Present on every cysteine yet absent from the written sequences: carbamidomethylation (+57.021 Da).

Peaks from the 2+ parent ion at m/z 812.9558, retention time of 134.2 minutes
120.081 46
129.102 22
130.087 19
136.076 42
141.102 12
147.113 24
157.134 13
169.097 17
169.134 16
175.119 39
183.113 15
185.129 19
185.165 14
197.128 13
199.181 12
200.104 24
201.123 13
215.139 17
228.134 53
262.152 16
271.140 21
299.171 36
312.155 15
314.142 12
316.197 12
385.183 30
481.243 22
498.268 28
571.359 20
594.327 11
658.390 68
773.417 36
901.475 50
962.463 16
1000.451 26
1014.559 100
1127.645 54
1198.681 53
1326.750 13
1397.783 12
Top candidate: INAQAILQDSPVLSR
Posterior probability: 0.99
Modified residues: none
Formula: C70H121N21O23
Precursor mass error: +1.6 ppm
Intensity explained: 72%
Bonds covered: 11 of 14
Source protein: Exocyst complex component 3 (sec-6, Q19262)
Protein positions: 367-381
Species: Caenorhabditis elegans
Measured neutral mass: 1623.897 Da
Order not shown by the fragments: I1-N2, P11-L13
Fragment assignments:
120.081 46 ?
129.102 22 ?
130.087 19 ?
136.076 42 ?
141.102 12 ?
147.113 24 ?
157.134 13 internal AI-28
169.097 17 ?
169.134 16 internal PV-28
175.119 39 y1
183.113 15 internal LS-18
185.129 19 internal AI
185.165 14 ?
197.128 13 internal PV
199.181 12 ?
200.104 24 internal AQ
201.123 13 internal LS
215.139 17 ?
228.134 53 b2
262.152 16 y2
271.140 21 internal AQA
299.171 36 b3
312.155 15 ?
314.142 12 ?
316.197 12 ?
385.183 30 internal NAQA
481.243 22 b5-17
498.268 28 b5
571.359 20 y5
594.327 11 b6-17
658.390 68 y6
773.417 36 y7
901.475 50 y8
962.463 16 ?
1000.451 26 ?
1014.559 100 y9
1127.645 54 y10
1198.681 53 y11
1326.750 13 y12
1397.783 12 y13

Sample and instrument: The study's record names Caenorhabditis elegans and Homo sapiens. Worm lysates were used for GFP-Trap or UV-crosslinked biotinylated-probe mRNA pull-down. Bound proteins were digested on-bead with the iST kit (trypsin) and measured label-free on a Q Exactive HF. The peptides result from digestion with trypsin. Fragmentation: HCD; instrument: Q Exactive HF.